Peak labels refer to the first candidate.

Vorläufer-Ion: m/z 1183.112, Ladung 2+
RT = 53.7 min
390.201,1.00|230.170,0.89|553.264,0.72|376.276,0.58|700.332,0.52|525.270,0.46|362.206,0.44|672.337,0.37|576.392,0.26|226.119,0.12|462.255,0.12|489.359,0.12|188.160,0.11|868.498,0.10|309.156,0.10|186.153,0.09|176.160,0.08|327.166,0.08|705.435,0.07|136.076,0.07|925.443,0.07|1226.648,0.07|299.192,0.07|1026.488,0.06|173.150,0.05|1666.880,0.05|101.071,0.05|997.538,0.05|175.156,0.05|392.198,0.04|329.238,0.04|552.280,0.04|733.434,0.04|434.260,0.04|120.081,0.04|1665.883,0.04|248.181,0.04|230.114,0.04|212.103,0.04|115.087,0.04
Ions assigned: {"101.071": "imm(Q)", "120.081": "imm(F)", "136.076": "imm(Y)", "212.103": "internal QT-H2O", "226.119": "internal PQ", "230.114": "internal QT", "230.170": "intact tag", "309.156": "internal PQT-H2O", "327.166": "internal PQT", "362.206": "a1", "376.276": "y1", "390.201": "b1", "489.359": "y2", "525.270": "a2", "553.264": "b2", "576.392": "y3", "672.337": "a3", "700.332": "b3", "705.435": "y4", "868.498": "y5", "925.443": "b5", "997.538": "y6", "1026.488": "b6", "1226.648": "y8", "1665.883": "y12", "1666.880": "y12 isotope"}
Assignment: [TMT6plex]-C[Carbamidomethyl]YFPQTITQEYESIK[TMT6plex], probability 99%
PTMs: a TMT 6/10/11-plex tag on the N-terminus, carbamidomethylation on C1 and a TMT 6/10/11-plex tag on K15
Molecular formula: C102[13C]8H167N21[15N]2O32S
Share of listed intensity explained: 88%
Backbone bonds with an ion: 12 of 14
Protein: Nebulin (Neb, A0A571BF58)
Residues: 711-725
Neutral mass: 2364.209 Da

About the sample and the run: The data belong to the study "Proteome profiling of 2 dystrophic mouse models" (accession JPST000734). Species: Mus musculus. The sample: strain: C57BL/6 background; material: tibialis anterior muscle; health: mixed: healthy and Duchenne muscular dystrophy models; multiplexed genotypes: wild type, mdx, mdx52 (3 mice each); fraction: IEF fraction 58. Digestion enzyme: trypsin. MS instrument: Q Exactive | fragmentation: HCD.